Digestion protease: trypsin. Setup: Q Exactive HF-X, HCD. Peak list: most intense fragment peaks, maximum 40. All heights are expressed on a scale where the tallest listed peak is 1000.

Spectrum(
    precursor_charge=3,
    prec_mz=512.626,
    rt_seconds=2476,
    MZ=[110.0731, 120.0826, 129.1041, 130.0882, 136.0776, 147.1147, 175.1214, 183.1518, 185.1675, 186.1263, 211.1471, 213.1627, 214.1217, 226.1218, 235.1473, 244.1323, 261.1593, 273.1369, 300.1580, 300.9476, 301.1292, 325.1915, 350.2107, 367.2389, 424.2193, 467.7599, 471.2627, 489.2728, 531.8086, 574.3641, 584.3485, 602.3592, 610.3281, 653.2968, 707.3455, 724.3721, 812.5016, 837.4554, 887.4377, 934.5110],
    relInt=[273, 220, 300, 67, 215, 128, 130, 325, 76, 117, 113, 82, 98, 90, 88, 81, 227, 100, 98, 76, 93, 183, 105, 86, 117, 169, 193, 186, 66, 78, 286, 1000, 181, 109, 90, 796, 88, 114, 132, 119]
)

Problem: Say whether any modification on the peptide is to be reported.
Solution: No, there is none to report.

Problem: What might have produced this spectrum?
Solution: KTSATLPINVSYNK, probability 99%

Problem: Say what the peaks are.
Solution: y1-H2O 129.10, y1-NH3 130.09, imm Y 136.08, y1 147.11, int. LP-CO 183.15, int. NV-CO 186.13, int. LP 211.15, int. NV 214.12, y2-NH3 244.13, y2 261.16, b3-NH3 300.16, int. PIN 325.19, b7++ 350.21, y8++ 467.76, b5-H2O 471.26, b5 489.27, a6 574.36, b6-H2O 584.35, b6 602.36, y5 610.33, y6-NH3 707.35, y6 724.37, b8 812.50, y7 837.46, y8 934.51

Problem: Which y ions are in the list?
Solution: y1, y2, y5, y6, y7 and y8.

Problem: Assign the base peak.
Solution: Assignment for m/z 602.3592: b6, i.e. the first 6 residues (KTSATL), charge 1+.

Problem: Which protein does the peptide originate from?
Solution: Lipase chaperone (KII88_03015, A0AB35FYG5, Leuconostoc gelidum), residues 138 to 151; it is shared, with other genes numbering 2.

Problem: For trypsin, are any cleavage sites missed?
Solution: 1: after K1.